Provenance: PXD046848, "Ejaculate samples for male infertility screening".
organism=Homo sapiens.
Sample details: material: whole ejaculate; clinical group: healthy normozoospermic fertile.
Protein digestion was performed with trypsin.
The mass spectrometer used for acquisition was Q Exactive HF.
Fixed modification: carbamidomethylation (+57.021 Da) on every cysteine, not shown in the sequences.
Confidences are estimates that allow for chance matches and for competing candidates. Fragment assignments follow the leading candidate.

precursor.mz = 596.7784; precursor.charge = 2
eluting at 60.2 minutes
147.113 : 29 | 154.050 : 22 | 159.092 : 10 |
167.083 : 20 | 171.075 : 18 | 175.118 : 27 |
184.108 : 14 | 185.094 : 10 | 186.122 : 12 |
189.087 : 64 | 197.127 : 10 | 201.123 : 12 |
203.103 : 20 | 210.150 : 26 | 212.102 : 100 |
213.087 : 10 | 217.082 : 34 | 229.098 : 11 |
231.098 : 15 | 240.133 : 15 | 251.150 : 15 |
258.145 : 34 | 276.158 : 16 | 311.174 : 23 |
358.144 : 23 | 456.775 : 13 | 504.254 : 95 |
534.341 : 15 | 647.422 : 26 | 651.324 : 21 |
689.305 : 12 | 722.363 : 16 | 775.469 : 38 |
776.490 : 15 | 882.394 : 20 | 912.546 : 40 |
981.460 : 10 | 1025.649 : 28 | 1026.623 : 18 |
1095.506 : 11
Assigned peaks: 147.113 y1, 184.108 a2, 212.102 b2, 258.145 y2-H2O, 276.158 y2, 311.174 b3, 358.144 int. PME, 504.254 y4, 651.324 y5, 689.305 b6, 722.363 y6, 882.394 y7, 981.460 y8, 1095.506 y9
Top candidate: PNVCAFPMEK
Posterior probability: 99%
Could also be: none in contention
Modifications: only the fixed ones
Calculated mass: 1191.5417 Da
Mass error: +0.5 ppm
Share of listed intensity explained: 44%
Protein match: Kunitz-type protease inhibitor 3 (SPINT3, P49223)
Residues: 33-42
Species: Homo sapiens
Peptide ends: one end was not made by the enzyme